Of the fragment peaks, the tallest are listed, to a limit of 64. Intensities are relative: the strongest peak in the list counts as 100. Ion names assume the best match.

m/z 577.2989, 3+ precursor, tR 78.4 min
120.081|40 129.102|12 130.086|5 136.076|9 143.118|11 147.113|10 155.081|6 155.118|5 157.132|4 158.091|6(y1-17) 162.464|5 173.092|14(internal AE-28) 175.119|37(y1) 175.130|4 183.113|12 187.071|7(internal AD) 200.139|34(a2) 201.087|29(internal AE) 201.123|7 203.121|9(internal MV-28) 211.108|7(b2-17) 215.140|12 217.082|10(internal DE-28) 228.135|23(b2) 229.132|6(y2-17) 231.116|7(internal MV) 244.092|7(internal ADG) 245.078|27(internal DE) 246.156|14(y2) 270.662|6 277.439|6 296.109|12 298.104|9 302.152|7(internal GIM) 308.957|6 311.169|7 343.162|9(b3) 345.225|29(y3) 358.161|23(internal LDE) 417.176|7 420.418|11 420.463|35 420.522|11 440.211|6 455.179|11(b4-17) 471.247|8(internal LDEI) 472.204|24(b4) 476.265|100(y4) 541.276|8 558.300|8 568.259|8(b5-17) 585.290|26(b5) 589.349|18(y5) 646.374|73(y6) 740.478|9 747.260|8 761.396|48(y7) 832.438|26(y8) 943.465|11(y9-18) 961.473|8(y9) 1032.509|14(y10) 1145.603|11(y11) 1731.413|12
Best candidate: NLDEIIAEADGIMVAR
Match probability: 99%
Modified residues: none
Mass error: +1.9 ppm
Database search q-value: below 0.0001
Protein match: pyruvate kinase (LOC103517401, A0A3Q0JE86)
Position in protein: 101-116
Order not fixed by the main ion series: N1-L2

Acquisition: The specimen is from Diaphorina citri. Cleaved with trypsin. MS used: Q Exactive.